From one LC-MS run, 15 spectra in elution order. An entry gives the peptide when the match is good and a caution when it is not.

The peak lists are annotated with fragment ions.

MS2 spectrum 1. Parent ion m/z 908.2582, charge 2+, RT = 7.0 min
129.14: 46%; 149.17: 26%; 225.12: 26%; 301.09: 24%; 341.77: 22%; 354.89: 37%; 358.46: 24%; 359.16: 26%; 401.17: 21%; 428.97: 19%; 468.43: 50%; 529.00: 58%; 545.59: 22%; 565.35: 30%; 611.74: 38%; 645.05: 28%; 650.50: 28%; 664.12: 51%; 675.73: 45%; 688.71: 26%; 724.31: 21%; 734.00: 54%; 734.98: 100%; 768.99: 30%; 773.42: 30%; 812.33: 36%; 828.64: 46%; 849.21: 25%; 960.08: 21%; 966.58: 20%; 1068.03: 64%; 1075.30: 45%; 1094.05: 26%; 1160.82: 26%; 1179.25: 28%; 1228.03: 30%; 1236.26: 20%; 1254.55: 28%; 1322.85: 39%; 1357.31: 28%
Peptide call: unassigned
Precursor neutral mass: 1814.502 Da

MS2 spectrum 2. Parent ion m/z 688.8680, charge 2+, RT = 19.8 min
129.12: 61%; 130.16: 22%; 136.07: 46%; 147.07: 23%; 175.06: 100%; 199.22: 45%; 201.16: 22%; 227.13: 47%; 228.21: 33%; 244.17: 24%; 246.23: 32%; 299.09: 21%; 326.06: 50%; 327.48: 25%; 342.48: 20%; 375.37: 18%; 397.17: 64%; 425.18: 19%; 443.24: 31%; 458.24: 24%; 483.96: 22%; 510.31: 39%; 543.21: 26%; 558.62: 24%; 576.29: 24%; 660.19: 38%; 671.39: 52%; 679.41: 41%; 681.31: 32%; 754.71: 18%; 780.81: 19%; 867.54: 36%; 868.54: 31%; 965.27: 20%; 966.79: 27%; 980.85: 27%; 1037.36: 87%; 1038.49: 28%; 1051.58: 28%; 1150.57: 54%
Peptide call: unknown
Precursor neutral mass: 1375.721 Da

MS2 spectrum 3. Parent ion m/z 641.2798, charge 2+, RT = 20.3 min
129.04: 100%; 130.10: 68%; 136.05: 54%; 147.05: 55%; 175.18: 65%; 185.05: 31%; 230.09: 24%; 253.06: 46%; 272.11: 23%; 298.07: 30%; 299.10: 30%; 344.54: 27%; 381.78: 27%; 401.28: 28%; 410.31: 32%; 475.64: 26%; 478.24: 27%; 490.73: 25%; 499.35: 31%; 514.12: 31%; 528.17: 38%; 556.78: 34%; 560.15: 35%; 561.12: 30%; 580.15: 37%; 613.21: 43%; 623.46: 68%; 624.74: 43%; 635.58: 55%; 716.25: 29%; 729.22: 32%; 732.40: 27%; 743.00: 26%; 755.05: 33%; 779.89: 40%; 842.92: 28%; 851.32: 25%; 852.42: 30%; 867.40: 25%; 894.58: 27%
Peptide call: no peptide assigned
Precursor neutral mass: 1280.545 Da

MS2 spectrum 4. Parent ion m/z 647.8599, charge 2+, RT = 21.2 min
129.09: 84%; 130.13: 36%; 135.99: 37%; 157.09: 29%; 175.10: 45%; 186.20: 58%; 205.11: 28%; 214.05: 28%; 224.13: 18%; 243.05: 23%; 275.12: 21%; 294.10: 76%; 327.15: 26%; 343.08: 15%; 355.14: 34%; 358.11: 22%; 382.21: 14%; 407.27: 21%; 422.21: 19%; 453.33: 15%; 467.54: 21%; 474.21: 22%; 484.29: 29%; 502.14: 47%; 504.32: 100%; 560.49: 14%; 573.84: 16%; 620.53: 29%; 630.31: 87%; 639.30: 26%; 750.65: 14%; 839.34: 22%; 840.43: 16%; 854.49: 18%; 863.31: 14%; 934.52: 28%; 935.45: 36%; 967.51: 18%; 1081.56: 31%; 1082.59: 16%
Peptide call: not identified
Precursor neutral mass: 1293.705 Da

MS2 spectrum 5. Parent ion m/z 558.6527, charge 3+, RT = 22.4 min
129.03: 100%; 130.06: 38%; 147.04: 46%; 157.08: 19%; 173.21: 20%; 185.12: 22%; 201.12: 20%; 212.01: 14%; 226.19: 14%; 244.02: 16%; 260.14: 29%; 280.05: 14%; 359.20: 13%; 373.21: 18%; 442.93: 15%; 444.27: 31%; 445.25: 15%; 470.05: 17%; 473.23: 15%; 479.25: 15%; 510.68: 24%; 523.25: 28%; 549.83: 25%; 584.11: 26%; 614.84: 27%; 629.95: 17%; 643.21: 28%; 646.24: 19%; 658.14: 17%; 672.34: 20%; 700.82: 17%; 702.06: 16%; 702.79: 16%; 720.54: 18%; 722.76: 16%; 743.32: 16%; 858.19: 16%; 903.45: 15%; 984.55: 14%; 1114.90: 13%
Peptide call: unidentified
Precursor neutral mass: 1672.936 Da

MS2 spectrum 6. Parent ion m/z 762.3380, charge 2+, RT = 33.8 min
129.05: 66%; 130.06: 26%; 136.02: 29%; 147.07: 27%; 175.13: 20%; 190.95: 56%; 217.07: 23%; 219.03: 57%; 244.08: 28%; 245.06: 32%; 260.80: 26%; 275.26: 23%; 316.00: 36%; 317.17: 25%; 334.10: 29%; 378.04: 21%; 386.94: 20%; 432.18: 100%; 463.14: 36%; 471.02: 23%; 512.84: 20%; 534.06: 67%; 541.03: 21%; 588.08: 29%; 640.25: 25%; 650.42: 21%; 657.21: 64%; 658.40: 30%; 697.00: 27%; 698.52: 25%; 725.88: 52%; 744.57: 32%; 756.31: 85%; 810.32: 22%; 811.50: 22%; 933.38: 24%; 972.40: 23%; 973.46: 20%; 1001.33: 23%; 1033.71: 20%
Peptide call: no confident match
Precursor neutral mass: 1522.661 Da

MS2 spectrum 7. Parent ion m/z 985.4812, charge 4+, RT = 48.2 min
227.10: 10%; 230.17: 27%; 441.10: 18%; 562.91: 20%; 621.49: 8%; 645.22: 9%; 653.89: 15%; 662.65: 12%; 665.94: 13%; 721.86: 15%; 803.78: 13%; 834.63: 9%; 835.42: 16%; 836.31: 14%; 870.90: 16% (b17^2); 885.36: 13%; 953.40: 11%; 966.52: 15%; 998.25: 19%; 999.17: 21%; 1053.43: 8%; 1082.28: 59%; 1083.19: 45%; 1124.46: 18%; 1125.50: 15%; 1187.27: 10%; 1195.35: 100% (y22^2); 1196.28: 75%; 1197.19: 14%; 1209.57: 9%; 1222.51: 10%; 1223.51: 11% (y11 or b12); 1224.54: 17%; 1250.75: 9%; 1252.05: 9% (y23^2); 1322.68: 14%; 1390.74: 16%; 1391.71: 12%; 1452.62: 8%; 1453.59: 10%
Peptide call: GIGSKFVSTSQMLTLCSECPTLFVDAETLMSCGLLEK (doubtful)
Precursor neutral mass: 3937.896 Da

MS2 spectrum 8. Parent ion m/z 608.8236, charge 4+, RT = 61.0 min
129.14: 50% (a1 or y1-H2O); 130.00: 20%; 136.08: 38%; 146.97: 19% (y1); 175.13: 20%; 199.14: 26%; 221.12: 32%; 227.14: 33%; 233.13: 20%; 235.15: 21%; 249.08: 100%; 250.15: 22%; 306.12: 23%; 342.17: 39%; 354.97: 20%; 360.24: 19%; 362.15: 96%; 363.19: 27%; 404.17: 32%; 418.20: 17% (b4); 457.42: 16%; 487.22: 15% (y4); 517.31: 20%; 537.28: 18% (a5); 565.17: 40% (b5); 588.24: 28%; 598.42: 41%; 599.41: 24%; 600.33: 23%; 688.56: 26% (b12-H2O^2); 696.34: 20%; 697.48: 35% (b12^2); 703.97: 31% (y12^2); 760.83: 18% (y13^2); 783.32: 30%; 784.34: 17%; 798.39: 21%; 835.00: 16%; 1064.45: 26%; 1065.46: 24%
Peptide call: RGFGFVTFNDHDPVDKIVLQK (fairly confident)
Calculated mass: 2431.2648 Da
Bond coverage: 7 of 20
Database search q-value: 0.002
Precursor neutral mass: 2431.265 Da
Residues whose order the peaks leave open: R1-G4, V6-F8, D10-D12, P13-I17, V18-Q20

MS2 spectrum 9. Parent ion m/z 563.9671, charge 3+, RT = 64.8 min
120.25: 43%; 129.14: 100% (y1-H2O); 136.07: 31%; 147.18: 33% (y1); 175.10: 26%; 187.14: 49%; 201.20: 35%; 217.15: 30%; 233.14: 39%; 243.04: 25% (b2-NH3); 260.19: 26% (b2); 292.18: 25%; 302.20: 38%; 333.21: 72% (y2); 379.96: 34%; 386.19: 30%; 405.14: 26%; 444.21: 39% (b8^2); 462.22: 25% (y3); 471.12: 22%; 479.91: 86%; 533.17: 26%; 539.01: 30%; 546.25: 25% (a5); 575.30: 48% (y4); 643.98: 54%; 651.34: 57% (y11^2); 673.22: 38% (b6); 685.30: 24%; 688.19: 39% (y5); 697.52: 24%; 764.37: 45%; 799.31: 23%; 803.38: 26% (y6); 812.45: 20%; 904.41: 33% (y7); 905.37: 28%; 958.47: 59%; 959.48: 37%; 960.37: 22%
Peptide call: MQEKGVITDILEWK (tentative); MQEKGVITDIIEWK (tentative)
Precursor neutral mass: 1688.879 Da

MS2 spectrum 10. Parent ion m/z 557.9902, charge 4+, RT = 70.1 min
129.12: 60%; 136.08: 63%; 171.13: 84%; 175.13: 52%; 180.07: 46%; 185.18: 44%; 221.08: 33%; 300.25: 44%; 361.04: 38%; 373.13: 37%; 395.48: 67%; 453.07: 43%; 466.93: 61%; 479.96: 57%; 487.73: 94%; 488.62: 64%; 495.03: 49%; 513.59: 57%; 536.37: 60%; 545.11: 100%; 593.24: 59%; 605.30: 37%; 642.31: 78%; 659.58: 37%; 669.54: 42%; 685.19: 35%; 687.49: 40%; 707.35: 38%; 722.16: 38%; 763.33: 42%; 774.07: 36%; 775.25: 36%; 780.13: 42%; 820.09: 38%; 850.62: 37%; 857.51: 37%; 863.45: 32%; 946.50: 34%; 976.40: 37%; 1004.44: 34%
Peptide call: unknown
Precursor neutral mass: 2227.932 Da

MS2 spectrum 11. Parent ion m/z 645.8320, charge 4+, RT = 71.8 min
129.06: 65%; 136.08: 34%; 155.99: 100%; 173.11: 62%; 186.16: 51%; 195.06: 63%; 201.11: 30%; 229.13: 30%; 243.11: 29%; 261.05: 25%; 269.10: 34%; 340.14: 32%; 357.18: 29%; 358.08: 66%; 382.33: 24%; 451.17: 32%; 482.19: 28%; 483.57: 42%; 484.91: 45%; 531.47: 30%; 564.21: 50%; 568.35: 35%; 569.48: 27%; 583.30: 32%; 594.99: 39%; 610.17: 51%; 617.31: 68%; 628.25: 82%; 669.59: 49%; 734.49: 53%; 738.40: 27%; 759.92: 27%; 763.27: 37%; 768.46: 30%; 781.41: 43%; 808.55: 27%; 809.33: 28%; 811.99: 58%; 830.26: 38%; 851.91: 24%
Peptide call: unknown
Precursor neutral mass: 2579.299 Da

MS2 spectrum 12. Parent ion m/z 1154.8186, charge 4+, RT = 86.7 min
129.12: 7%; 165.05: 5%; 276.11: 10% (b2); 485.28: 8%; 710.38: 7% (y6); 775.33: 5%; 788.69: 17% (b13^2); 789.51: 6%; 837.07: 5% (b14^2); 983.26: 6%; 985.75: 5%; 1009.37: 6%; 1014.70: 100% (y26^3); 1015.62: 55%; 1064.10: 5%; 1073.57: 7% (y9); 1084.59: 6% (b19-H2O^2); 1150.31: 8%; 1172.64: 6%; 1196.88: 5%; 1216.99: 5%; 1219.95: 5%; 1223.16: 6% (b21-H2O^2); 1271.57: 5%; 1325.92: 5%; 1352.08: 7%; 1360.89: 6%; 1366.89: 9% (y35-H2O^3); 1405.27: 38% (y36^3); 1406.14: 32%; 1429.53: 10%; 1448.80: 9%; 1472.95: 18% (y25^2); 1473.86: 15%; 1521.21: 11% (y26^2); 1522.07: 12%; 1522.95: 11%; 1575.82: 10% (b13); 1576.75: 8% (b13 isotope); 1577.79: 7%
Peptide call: FQKPIERIEDDGFPPESSLNYELEREVPLDDFTPPNNLR (tentative)
Precursor neutral mass: 4615.245 Da

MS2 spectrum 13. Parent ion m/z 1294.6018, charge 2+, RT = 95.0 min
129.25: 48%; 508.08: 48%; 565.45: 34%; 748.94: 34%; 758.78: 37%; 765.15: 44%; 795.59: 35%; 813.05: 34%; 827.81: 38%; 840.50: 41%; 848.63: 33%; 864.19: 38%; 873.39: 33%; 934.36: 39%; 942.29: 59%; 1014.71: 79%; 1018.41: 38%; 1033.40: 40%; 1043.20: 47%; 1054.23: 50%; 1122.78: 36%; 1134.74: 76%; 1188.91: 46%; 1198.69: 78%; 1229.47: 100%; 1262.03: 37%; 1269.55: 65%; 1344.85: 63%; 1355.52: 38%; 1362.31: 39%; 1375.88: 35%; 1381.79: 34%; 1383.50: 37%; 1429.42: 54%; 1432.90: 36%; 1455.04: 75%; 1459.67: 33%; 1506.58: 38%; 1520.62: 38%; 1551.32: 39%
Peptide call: no confident match
Precursor neutral mass: 2587.189 Da

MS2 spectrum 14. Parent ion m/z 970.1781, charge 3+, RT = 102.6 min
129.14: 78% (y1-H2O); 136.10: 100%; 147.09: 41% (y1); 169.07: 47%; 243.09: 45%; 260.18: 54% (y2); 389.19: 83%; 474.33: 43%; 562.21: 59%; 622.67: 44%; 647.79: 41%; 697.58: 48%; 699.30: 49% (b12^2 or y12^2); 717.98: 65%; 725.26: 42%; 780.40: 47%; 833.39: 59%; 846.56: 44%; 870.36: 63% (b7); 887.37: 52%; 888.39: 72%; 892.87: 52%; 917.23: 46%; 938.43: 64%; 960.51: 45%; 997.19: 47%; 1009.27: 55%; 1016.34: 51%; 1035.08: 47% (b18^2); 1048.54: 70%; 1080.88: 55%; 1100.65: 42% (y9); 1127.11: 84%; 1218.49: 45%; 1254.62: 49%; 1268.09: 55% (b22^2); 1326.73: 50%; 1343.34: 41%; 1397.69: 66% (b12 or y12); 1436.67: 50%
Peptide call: EECFLTFDAVIENPLSIFPVRIDIK (leaning)
Precursor neutral mass: 2907.512 Da

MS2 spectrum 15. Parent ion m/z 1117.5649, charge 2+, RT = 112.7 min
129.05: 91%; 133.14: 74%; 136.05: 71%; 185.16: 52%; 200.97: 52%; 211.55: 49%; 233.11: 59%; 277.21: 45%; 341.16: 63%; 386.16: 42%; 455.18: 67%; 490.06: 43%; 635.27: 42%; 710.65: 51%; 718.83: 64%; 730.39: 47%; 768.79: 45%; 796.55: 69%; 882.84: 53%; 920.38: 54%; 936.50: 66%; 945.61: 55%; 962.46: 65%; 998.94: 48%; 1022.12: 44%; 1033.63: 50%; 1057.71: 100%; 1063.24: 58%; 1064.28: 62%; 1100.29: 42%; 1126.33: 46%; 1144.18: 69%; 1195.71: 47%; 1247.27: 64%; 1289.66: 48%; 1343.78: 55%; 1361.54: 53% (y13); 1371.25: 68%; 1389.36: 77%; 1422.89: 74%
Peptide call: M(+15.99)QIHFTVLNGLTGDESKATR (doubtful); SLQSENATLRITNSELSGSAR (doubtful)
Precursor neutral mass: 2233.115 Da

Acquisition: The sample material stems from Xenopus laevis. Recorded for this sample: material: egg extract; extract: biotinylated H3.3 N-terminal tail peptide pull-down, streptavidin beads. Peptides were produced with trypsin as the protease. MS instrument: Orbitrap Fusion | fragmentation: HCD. Fragment tolerance: 0.5 m/z.